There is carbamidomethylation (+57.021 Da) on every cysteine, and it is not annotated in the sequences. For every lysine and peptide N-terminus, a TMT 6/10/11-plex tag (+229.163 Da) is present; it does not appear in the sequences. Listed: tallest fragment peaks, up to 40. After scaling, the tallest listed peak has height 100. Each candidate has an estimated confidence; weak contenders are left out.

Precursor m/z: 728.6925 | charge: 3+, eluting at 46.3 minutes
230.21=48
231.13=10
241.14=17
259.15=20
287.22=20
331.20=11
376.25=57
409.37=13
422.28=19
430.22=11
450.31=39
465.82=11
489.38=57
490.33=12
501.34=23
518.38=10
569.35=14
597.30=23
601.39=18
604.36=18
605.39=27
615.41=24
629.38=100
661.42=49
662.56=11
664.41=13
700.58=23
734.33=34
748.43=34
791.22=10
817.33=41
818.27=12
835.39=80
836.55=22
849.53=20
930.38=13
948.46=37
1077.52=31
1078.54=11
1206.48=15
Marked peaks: 331.20: y4++ | 376.25: y1 | 489.38: y2 | 490.33: y2 isotope | 604.36: y3 | 605.39: b3 | 661.42: y4 | 662.56: y4 isotope | 734.33: b4 | 748.43: y5 | 791.22: b12++ | 817.33: b5-H2O | 818.27: b5-H2O isotope | 835.39: b5 | 836.55: b5 isotope | 849.53: y6 | 930.38: b6-H2O | 948.46: b6 | 1077.52: b7 | 1078.54: b7 isotope | 1206.48: b8
ID: DMEETIEEETSGDLK (prob. 99%)
Modifications: only the fixed ones
Chemical formula: C85[13C]8H152N18[15N]2O37S
Calculated monoisotopic mass: 2183.0557 Da
Bonds covered: 12 of 14
Taxon: Mus musculus
Order taken from the database: D1-E3

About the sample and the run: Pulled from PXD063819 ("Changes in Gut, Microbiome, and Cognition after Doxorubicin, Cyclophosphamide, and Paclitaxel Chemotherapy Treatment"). Source organism: Mus musculus. The digestion used trypsin. The mass spectrometer used for acquisition was Orbitrap Eclipse. MS2 resolution: low (0.5 m/z tolerance).